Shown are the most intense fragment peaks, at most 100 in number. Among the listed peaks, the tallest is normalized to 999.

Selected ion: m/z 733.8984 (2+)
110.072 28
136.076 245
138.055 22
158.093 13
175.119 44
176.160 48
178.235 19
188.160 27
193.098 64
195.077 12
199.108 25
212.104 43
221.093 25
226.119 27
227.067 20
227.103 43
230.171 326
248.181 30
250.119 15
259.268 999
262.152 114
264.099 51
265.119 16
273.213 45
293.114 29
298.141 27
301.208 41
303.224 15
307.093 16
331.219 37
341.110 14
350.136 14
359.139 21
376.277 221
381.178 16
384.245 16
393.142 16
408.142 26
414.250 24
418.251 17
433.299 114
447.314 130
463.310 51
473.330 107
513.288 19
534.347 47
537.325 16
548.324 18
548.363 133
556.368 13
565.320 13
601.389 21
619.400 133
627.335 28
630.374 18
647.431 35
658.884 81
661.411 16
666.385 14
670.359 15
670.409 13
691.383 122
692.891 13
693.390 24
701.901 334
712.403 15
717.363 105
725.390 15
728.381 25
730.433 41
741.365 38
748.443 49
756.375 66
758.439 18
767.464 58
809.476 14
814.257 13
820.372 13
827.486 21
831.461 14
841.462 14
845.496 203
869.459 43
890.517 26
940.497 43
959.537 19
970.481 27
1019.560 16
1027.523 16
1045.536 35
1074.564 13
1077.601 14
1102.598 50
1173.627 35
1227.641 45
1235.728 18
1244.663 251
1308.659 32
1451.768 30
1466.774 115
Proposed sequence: [+229.1629]-AM[+15.9949]ENELASK[+229.1629]
Confidence in the match: fairly high
PTMs: a TMT 6/10/11-plex tag on the N-terminus, oxidation on M2 and a TMT 6/10/11-plex tag on K9
Formula: C56[13C]8H109N13[15N]2O21S
Mass error: -2.0 ppm
Matched intensity: 24%
Organism: Bacillus subtilis
Precursor neutral mass: 1465.782 Da
Fragment matches: 701.901: prec-64^2; 230.171: intact tag; 376.277: y1; 756.375: b5-64; 463.310: y2; 1102.598: y8-64; 534.347: y3; 273.213: a1; 869.459: b6-64; 940.497: b7-64; 301.208: b1; 647.431: y4; 627.335: b4-64; 890.517: y6; 513.288: b3-64; 1019.560: y7; 1027.523: b8-64; 384.245: b2-64; 725.390: prec-17^2; 820.372: b5

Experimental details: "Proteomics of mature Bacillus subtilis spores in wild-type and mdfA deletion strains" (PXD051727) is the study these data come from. Sample origin: Bacillus subtilis PY79. The sample: strain: PY79; material: mature spores; extract: high pH reversed-phase peptide fraction; fraction: 1. Proteolytic enzyme: trypsin. MS used: Orbitrap Fusion.